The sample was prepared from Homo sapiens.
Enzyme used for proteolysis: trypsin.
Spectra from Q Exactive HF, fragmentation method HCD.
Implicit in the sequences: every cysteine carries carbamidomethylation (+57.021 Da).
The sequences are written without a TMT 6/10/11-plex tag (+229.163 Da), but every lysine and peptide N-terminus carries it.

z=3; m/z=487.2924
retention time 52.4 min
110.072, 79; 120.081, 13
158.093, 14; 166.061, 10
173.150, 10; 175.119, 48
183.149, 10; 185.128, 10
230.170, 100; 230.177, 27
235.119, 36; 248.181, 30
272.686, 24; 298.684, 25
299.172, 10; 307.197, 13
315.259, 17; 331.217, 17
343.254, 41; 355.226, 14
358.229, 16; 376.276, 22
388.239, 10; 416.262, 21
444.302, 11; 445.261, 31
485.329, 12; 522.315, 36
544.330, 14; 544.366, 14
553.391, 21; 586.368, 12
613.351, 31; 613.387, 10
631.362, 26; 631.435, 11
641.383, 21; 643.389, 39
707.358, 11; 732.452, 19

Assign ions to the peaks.
110.072 (immonium H), 158.093 (y1-NH3), 175.119 (y1), 230.170 (intact tag), 358.229 (b1), 445.261 (b2), 522.315 (y4), 544.330 (b3), 613.351 (b4-H2O), 631.362 (b4), 732.452 (y6)

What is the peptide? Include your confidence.
QSVSPPIPHLR
Chance of being right: 99%

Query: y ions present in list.
y1, y4 and y6.

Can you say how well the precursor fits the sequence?
The error is +3.0 ppm, given a calculated m/z of 487.2909.

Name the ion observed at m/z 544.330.
m/z 544.330 corresponds to b3, i.e. the first 3 residues (QSV), charge 1+.

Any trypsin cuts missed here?
No.